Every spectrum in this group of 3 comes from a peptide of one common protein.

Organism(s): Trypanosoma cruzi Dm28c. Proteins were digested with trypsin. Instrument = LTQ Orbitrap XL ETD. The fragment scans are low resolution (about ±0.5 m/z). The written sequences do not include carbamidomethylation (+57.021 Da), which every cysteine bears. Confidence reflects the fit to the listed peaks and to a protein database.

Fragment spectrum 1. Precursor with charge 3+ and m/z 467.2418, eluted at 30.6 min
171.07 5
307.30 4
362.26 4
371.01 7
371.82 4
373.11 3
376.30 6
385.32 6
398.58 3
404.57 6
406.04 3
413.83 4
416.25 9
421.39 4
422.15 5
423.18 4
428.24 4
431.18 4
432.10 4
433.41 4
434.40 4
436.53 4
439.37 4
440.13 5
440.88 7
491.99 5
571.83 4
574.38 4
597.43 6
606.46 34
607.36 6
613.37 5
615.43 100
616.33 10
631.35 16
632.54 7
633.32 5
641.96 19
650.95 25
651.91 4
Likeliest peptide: VASCHTLGGTGALR (99%)
Assignments:
615.43  y12++
606.46  y12-H2O++
650.95  y13++
641.96  y13-H2O++
631.35  y7
416.25  y4
632.54  y7 13C
171.07  b2
571.83  y11++
574.38  y6

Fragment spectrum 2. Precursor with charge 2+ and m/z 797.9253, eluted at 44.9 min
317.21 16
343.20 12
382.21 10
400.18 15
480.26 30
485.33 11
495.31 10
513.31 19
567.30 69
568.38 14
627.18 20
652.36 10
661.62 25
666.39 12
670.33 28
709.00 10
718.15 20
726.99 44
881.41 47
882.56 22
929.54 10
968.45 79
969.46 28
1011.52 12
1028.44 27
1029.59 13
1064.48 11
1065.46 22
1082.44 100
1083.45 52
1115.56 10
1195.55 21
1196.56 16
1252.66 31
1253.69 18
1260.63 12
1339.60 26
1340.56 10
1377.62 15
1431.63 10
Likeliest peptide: AAISGLNSTNVSYVAK (99%)
Assignments:
1082.44  y10
968.45  y9
567.30  y5
1083.45  y10 13C
881.41  y8
726.99  y14++
1252.66  y12
480.26  y4
969.46  y9 13C
670.33  y13++
1028.44  b11
1339.60  y13
1065.46  y10-NH3
882.56  y8 13C
1195.55  y11
627.18  b7 or y12++
513.31  b6
1253.69  y12 13C
317.21  y3
1196.56  y11 13C
1377.62  b14
400.18  b5
568.38  y5 13C
1029.59  b11 13C
1011.52  b11-NH3
1260.63  b13-H2O
666.39  y6
343.20  b4
1064.48  y10-H2O
1431.63  b15-NH3
929.54  b10
1340.56  y13 13C
382.21  b5-H2O
1115.56  b12
495.31  b6-H2O

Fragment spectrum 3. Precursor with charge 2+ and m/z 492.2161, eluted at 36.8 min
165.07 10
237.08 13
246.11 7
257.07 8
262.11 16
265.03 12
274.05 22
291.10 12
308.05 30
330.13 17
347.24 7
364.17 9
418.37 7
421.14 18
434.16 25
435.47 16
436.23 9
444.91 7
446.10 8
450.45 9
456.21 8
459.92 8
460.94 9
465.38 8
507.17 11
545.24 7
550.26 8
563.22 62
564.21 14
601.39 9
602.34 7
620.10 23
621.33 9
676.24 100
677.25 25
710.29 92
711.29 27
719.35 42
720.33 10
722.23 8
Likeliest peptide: LCFGEDSR (85%) / FCLESGDR (5%)
Assignments, assuming the first:
710.29  y6
563.22  y5
711.29  y6 13C
274.05  b2
421.14  b3
262.11  y2
564.21  y5 13C
722.23  b6
545.24  y5-H2O
246.11  a2

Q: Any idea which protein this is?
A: aspartate transaminase (TCDM_00869, V5BVY2).

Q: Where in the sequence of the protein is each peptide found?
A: LCFGEDSR (100-107), VASCHTLGGTGALR (114-127), AAISGLNSTNVSYVAK (396-411).

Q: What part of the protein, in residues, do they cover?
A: Out of 418 residues, 38; that is 9%.